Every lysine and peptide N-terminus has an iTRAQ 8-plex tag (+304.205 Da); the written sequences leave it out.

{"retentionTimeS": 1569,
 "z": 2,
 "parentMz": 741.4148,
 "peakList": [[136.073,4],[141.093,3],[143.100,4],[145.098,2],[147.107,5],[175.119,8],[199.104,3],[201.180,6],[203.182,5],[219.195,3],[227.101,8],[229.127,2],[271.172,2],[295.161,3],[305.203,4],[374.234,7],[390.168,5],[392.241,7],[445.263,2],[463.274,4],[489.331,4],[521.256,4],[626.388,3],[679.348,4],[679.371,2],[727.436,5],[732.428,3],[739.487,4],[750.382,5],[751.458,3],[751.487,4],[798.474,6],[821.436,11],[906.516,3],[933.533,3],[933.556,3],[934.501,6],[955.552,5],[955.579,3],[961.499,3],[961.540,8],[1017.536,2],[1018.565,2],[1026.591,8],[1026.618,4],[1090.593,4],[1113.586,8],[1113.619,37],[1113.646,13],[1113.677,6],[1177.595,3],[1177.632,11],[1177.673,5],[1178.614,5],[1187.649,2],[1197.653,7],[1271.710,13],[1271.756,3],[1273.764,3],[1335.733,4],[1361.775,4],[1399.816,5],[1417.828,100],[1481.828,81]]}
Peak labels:
| m/z | ion |
|---|---|
| 175.119 | y(1) |
| 271.172 | y(2)-NH3 |
| 392.241 | b(1) |
| 445.263 | b(2)-H2O |
| 463.274 | b(2) |
| 679.348 | b(4) |
| 732.428 | prec-H2O++ |
| 750.382 | b(5) |
| 821.436 | b(6) |
| 906.516 | a(7) |
| 934.501 | b(7) |
| 955.552 | y(9)-CH4SO |
| 1017.536 | b(8)-CH4SO |
| 1026.591 | y(10)-CH4SO |
| 1090.593 | y(10) |
Shortlist:
#1 SASEAAIM(ox)ILR	90%
Mods: oxidation on M8 | Formula: C56[13C]7H112N17[15N]O20S | Precursor mass error: -5.1 ppm | Explained intensity: 15% | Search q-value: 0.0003 | Precursor neutral mass: 1480.815 Da | Order not fixed by the main ion series: S3-E4, M8-L10

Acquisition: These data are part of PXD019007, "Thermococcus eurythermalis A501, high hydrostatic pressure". The sample was obtained from Thermococcus eurythermalis. Cells lysed in urea/thiourea/CHAPS, reduced, alkylated, acetone precipitated, trypsin digested, 8-plex iTRAQ labelled, pooled, SCX fractionated into 20 fractions; nano-LC C18 35 min gradient, TripleTOF 5600 IDA. Digested with trypsin. Acquisition was done on TripleTOF 5600.